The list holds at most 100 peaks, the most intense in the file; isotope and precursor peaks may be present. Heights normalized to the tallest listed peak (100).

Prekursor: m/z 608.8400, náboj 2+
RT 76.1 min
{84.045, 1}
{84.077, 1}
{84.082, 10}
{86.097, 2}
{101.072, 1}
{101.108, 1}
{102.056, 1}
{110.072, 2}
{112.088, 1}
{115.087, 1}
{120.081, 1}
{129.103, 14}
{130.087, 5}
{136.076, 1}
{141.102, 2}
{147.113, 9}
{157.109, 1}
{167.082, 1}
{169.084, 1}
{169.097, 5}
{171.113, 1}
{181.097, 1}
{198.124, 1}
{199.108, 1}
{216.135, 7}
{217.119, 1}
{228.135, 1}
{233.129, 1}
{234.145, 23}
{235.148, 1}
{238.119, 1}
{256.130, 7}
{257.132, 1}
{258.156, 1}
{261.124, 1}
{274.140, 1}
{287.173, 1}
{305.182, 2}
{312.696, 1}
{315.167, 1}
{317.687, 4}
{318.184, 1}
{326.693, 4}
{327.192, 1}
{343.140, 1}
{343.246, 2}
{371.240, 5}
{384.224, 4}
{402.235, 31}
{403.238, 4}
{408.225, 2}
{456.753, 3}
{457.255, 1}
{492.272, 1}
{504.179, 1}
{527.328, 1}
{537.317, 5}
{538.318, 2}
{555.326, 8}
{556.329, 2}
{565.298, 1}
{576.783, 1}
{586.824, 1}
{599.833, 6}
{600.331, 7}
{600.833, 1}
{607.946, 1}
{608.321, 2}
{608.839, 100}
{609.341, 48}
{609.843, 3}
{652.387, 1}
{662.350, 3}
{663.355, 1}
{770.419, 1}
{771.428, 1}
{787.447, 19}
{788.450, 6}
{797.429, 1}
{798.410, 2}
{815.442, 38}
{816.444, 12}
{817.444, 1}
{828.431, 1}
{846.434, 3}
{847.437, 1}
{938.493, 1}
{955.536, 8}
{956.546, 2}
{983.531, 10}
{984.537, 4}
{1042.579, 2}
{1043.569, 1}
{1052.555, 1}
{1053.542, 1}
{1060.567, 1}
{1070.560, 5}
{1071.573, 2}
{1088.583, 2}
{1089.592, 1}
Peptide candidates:
#1 RTIPSPYPASK | 99%
Elemental formula: C55H89N15O16; Error: +3.5 ppm; Bond coverage: 9 of 10; Organism: Homo sapiens; Neutral mass: 1215.665 Da; Order not shown by the fragments: P4-S5
Labelled peaks:
- 84.082: immonium K-17
- 86.097: immonium L/I
- 101.108: immonium K
- 112.088: immonium R-17
- 129.103: y1-18
- 130.087: y1-17
- 136.076: immonium Y
- 141.102: int(PA-28)
- 147.113: y1
- 169.097: int(PA)
- 216.135: y2-18
- 217.119: y2-17
- 233.129: int(PY-28)
- 234.145: y2
- 235.148: y2 iso1
- 238.119: int(PAS-18)
- 256.130: int(PAS)
- 257.132: int(PAS) iso1
- 258.156: b2
- 261.124: int(PY)
- 287.173: y3-18
- 305.182: y3
- 317.687: b6-18^2
- 318.184: b6-17^2
- 326.693: b6^2
- 327.192: b6^2 iso1
- 343.246: a3
- 371.240: b3
- 384.224: y4-18
- 402.235: y4
- 403.238: y4 iso1
- 408.225: b7^2
- 456.753: b8^2
- 457.255: b8^2 iso1
- 492.272: b9^2
- 527.328: a5
- 537.317: b5-18
- 538.318: b5-18 iso1
- 555.326: b5
- 556.329: b5 iso1
- 565.298: y5
- 599.833: p-18^2
- 600.331: p-17^2
- 600.833: p-17^2 iso1
- 608.839: p^2
- 609.341: p^2 iso1
- 609.843: p^2 iso2
- 662.350: y6
- 663.355: y6 iso1
- 787.447: a7
- 788.450: a7 iso1
- 797.429: b7-18
- 798.410: b7-17
- 815.442: b7
- 816.444: b7 iso1
- 817.444: b7 iso2
- 828.431: y8-18
- 846.434: y8
- 847.437: y8 iso1
- 955.536: a9
- 956.546: a9 iso1
- 983.531: b9
- 984.537: b9 iso1
- 1052.555: b10-18
- 1053.542: b10-17
- 1060.567: y10
- 1070.560: b10

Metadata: Species sampled: Homo sapiens. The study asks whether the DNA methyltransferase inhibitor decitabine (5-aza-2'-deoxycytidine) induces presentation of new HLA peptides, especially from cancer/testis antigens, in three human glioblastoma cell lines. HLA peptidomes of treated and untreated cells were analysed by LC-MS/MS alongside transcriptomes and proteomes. The sample: material: glioblastoma cell line cells. Fragmentation was carried out by HCD.